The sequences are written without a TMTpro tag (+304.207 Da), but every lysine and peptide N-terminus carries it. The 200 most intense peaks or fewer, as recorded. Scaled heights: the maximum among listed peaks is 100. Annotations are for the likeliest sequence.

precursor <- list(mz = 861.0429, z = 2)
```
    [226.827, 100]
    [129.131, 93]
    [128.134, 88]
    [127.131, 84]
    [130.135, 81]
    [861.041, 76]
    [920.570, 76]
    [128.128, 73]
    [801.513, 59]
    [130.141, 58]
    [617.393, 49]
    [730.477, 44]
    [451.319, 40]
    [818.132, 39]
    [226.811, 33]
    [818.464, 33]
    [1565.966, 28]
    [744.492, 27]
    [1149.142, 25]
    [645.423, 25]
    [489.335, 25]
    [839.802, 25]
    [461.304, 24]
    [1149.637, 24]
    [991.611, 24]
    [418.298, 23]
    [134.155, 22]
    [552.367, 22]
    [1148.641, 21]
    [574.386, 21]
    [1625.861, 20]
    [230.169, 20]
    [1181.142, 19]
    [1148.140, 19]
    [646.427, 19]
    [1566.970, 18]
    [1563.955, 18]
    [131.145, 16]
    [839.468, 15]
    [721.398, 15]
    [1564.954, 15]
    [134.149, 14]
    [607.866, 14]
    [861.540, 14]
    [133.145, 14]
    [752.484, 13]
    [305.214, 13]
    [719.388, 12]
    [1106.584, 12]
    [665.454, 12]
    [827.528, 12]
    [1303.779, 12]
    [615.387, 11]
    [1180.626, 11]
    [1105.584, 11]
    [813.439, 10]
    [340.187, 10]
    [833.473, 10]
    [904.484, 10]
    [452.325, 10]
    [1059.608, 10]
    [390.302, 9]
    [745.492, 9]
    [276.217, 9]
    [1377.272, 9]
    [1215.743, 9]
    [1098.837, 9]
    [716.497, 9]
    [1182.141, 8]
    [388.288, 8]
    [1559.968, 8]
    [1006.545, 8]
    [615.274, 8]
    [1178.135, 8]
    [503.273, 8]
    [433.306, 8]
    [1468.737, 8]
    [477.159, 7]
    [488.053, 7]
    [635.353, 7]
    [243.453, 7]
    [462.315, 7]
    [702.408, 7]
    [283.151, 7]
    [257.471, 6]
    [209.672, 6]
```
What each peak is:
ion	m/z
y1	451.32
y2	552.37
y3	665.45
y4	752.48
y6	920.57
y7	991.61
y10	1303.78
b1	418.30
b2	489.34
b3	617.39
b4	730.48
b5	801.51
y1-H2O	433.31
a1	390.30
precursor++	861.04
tag ion	305.21
tag reporter	127.13
tag reporter	128.13
tag reporter	128.13
tag reporter	129.13
tag reporter	130.14
tag reporter	130.14
tag reporter	131.15
tag reporter	133.15
tag reporter	134.15
tag reporter	134.16
y1 M+1	452.33
precursor++ M+1	861.54
Candidate: LAQLAPASITK
Chance of being right: 0.99
Other possibilities: none
Mods: only the fixed ones | Precursor error: -1.8 ppm | Matched intensity: 54% | Bonds covered: 9 of 10 | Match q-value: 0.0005 | Measured neutral mass: 1720.071 Da

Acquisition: The digesting enzyme was trypsin. Mass spectrometer: Orbitrap Fusion Lumos.